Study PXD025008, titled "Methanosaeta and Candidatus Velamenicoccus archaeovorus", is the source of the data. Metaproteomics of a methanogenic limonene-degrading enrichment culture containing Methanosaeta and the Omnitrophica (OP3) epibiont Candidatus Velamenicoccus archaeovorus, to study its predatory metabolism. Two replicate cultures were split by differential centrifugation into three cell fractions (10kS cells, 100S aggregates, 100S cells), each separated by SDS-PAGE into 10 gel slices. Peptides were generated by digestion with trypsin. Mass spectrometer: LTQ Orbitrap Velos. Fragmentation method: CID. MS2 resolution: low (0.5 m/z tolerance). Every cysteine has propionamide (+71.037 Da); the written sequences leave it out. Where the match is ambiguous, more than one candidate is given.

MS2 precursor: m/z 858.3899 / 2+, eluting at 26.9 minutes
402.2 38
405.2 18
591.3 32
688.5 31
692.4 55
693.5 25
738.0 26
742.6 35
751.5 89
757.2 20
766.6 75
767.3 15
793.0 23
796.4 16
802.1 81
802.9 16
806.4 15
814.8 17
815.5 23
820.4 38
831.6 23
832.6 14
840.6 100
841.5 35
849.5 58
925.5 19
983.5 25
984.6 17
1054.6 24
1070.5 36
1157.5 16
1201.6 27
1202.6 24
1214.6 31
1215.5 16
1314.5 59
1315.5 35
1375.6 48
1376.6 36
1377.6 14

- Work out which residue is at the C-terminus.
  The residue is lysine (K).

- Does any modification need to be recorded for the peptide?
  Modifications to report: none.

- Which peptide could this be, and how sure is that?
  1. SPGVCFEEEQHPTGK	99%

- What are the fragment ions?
  766.6  y13²⁺
1314.5  b11
849.5  precursor-H2O²⁺
1375.6  y11
402.2  y4
1376.6  y11 isotope
1315.5  b11 isotope
688.5  y11²⁺
1201.6  y10
738.0  y12²⁺
1202.6  y10 isotope
1054.6  y9
925.5  y8
814.8  y14²⁺
796.4  y7

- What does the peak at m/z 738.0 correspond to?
  The peak at m/z 738.0 belongs to y12²⁺, i.e. the last 12 residues (VCFEEEQHPTGK), charge 2+.

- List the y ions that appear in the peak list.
  y4, y7, y8, y9, y10, y11, y12, y13 and y14.